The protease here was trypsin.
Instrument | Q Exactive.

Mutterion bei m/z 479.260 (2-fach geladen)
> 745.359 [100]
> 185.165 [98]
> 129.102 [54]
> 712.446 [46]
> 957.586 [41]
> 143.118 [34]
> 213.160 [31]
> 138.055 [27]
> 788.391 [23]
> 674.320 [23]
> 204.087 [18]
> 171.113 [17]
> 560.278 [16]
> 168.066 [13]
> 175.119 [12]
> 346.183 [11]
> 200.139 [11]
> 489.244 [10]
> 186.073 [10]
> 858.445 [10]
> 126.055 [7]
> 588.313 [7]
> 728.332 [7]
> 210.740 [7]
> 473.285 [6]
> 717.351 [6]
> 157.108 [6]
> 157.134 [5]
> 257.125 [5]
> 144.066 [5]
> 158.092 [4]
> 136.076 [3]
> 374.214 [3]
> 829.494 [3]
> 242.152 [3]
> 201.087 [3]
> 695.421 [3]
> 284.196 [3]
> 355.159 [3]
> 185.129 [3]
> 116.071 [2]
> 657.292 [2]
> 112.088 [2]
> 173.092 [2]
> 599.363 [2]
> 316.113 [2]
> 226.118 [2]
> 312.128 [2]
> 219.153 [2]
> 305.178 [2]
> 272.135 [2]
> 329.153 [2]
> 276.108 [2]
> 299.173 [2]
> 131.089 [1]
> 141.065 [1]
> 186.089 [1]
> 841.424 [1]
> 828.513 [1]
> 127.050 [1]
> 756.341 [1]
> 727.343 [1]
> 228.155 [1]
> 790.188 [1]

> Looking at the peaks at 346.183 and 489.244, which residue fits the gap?
Gap of 143.061 observed, consistent with residue mass 143.058 for glutamate (E) with methylation.

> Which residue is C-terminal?
R, arginine.

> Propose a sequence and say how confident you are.
VIANAE(+14.02)GNR
Certainty: highly likely, 90%

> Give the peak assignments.
imm. R-NH3	112.09
y1-H2O+	157.11
int IA-CO	157.13
y1-NH3+	158.09
int E(+14.02)G-CO	173.09
y1+	175.12
int IA	185.13
a2+	185.17
int E(+14.02)G	201.09
b2+	213.16
int ANA	257.13
y2-NH3+	272.14
b3+	284.20
int IAN	299.17
y3-NH3+	329.15
y3+	346.18
y4+	489.24
y5+	560.28
y6-NH3+	657.29
y6+	674.32
y7-H2O+	727.34
y7-NH3+	728.33
y7+	745.36
y8-NH3+	841.42
y8+	858.45

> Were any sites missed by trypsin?
None present.

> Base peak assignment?
m/z 745.359 corresponds to y7+, i.e. the last 7 residues (ANAEGNR), charge 1+.

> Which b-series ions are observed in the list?
b2 and b3.